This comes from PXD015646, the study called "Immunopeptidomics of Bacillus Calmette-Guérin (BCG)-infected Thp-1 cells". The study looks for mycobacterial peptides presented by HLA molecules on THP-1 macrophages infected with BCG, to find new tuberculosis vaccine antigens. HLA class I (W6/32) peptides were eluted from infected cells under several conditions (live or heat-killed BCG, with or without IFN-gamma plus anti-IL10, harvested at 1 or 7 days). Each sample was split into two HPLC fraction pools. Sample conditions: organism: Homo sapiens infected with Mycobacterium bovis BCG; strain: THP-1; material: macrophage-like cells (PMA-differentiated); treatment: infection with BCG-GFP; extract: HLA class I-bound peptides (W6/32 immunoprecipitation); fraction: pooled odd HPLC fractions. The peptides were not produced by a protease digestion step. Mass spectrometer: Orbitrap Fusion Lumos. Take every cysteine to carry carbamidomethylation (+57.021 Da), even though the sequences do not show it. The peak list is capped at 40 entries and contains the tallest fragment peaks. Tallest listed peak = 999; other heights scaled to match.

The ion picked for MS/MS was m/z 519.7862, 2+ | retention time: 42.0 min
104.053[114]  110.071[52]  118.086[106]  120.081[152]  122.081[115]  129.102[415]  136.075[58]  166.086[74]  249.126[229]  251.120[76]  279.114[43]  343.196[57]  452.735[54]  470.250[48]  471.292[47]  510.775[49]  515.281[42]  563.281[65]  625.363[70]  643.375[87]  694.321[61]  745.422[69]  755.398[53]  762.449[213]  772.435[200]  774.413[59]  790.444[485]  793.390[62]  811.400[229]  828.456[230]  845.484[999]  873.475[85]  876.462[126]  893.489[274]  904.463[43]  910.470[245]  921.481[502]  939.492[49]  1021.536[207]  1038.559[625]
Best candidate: KVDKATFMV
Estimated probability: 99%
Elemental formula: C47H79N11O13S | Error: -0.1 ppm | Bond coverage: 7 of 8 | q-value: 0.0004 | Protein match: Rho GDP-dissociation inhibitor 2 (ARHGDIB, P52566)
Peak labels: {"y1+": 118.086, "y2+": 249.126, "y7+": 811.400, "y8+": 910.470, "b3+": 343.196, "b4+": 471.292, "b6+": 643.375, "b7+": 790.444, "b8+": 921.481, "y7-H2O+": 793.390, "b6-H2O+": 625.363, "b7-H2O+": 772.435, "b8-NH3+": 904.463, "b8-NH3++": 452.735, "a7+": 762.449, "a8+": 893.489, "prec-H2O++": 510.775, "prec+": 1038.559, "internal-FM-CO": 251.120, "internal-FM": 279.114, "imm M": 104.053, "imm F": 120.081}